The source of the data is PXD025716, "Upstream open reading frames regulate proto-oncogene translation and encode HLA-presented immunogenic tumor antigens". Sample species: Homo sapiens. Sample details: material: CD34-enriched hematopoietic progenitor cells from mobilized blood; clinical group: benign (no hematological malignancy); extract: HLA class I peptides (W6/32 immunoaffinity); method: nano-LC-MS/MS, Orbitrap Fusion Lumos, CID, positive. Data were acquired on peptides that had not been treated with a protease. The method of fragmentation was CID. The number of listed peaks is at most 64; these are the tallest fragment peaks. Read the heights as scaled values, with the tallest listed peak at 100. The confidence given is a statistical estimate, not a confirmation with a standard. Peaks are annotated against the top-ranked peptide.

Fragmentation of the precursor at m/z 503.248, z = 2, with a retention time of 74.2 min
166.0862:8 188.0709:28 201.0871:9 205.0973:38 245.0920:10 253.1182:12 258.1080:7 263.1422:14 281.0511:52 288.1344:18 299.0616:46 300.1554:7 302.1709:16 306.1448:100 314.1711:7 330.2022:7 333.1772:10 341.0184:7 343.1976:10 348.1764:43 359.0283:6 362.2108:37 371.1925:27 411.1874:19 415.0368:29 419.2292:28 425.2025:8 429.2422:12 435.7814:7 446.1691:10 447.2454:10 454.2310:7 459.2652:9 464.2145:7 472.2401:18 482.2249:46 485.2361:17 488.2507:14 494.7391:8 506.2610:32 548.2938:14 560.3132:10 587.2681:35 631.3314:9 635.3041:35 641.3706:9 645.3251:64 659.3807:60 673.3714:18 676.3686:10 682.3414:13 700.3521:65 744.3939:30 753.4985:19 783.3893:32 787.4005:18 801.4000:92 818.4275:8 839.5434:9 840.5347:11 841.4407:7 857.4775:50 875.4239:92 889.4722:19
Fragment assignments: b2 = 201.0871, y1 = 205.0973, b3 = 258.1080, y2-18 = 288.1344, internal EGL = 300.1554, internal SLT = 302.1709, y2 = 306.1448, a4 = 343.1976, b4 = 371.1925, y3 = 419.2292, b5-18 = 482.2249, y4-18 = 488.2507, parent-17(2+) = 494.7391, y4 = 506.2610, b6 = 587.2681, y5 = 635.3041, b7-18 = 682.3414, b7 = 700.3521, b8-18 = 783.3893, y7-18 = 787.4005, b8 = 801.4000
Ranked matches:
1. AEGLESLTW (very strong, 99%)
PTMs: none | Elemental formula: C45H68N10O16 | Calculated mass: 1004.4815 Da | Matched intensity: 43% | Bond coverage: 7 of 8 | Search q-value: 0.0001 | Protein match: CD177 antigen (CD177, Q8N6Q3) | Location: 410-418 | Species: Homo sapiens
Looks chimeric with: VADPYVVIM/2 at m/z 503.77, with y2 = 263.1422, y3 = 362.2108, b6 = 645.3251, b7 = 744.3939, b8 = 857.4775